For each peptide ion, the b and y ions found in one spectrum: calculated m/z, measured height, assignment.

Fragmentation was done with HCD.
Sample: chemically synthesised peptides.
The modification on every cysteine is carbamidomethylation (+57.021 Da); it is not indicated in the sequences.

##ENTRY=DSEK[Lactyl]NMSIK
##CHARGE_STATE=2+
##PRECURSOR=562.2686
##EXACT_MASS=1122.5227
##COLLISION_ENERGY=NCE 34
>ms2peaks
(147.113, 999) = y1|(203.066, 137) = b2|(260.197, 220) = y2|(347.229, 513) = y3|(478.269, 309) = y4|(532.225, 69) = b4|(592.312, 624) = y5|(792.428, 679) = y6|
(921.471, 331) = y7|(1008.503, 101) = y8
END

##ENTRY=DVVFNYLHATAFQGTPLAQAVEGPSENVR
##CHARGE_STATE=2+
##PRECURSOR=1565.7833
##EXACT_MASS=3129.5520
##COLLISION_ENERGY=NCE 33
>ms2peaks
(175.119, 245) = y1|(215.103, 271) = b2|(274.187, 61) = y2|(314.171, 352) = b3|(388.230, 172) = y3|(461.239, 133) = b4|(517.273, 51) = y4|(575.282, 138) = b5|
(604.305, 33) = y5|(701.358, 189) = y6|(738.346, 451) = b6|(758.379, 999) = y7|(851.430, 123) = b7|(887.422, 367) = y8|(986.490, 195) = y9|(988.489, 399) = b8|
(1057.527, 228) = y10|(1059.526, 414) = b9|(1140.572, 95) = y22++|(1160.573, 196) = b10|(1185.586, 124) = y11|(1231.611, 71) = b11|(1256.623, 182) = y12|(1378.679, 92) = b12|
(1466.760, 580) = y14|(1506.738, 44) = b13|(1567.807, 63) = y15|(1624.829, 270) = y16|(1752.887, 92) = y17|(1899.956, 96) = y18|(1970.993, 71) = y19
END

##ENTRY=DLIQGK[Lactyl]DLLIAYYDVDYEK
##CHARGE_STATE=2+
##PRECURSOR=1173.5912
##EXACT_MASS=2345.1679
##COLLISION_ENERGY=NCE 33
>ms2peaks
(147.113, 127) = y1|(229.118, 895) = b2|(276.155, 168) = y2|(342.202, 514) = b3|(439.219, 420) = y3|(470.261, 88) = b4|(527.282, 110) = b5|(554.246, 575) = y4|
(653.314, 427) = y5|(727.398, 189) = b6|(768.341, 398) = y6|(842.425, 141) = b7|(931.404, 498) = y7|(955.509, 182) = b8|(1068.594, 95) = b9|(1094.468, 548) = y8|
(1165.505, 999) = y9|(1278.589, 593) = y10|(1391.673, 325) = y11|(1504.757, 146) = y12|(1619.784, 235) = y13|(1819.900, 35) = y14|(1876.922, 94) = y15
END